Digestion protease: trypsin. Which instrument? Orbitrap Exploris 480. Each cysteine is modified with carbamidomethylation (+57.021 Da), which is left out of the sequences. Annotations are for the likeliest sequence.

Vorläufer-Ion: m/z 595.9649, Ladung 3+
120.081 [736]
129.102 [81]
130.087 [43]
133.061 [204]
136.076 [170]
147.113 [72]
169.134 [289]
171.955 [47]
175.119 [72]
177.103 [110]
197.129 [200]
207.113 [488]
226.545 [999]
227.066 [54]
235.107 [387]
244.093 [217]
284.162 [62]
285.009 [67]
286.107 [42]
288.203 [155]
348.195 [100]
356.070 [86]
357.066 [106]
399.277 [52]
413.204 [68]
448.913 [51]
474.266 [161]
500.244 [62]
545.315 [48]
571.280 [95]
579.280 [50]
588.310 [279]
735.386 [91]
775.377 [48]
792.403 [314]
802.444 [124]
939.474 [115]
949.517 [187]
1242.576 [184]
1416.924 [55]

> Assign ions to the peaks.
imm(F) 120.081
imm(Y) 136.076
PV-CO internal 169.134
y1 175.119
PV internal 197.129
a2 207.113
b2 235.107
PVS internal 284.162
y2 288.203
b3 348.195
PVSE internal 413.204
y4 474.266
y5-NH3 571.280
y5 588.310
y6 735.386
y7-NH3 775.377
y7 792.403
y8 939.474
y11 1242.576

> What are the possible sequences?
AYLPVSESFGFNGELR
Confidence: 0.99

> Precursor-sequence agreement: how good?
The expected m/z is 595.9651, making the error -0.3 ppm.

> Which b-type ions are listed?
b2 and b3.

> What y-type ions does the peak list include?
y1, y2, y4, y5, y6, y7, y8 and y11.

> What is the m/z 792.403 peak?
The peak at m/z 792.403 is the ion y7, which here means the last 7 residues (GFNGELR), charge 1+.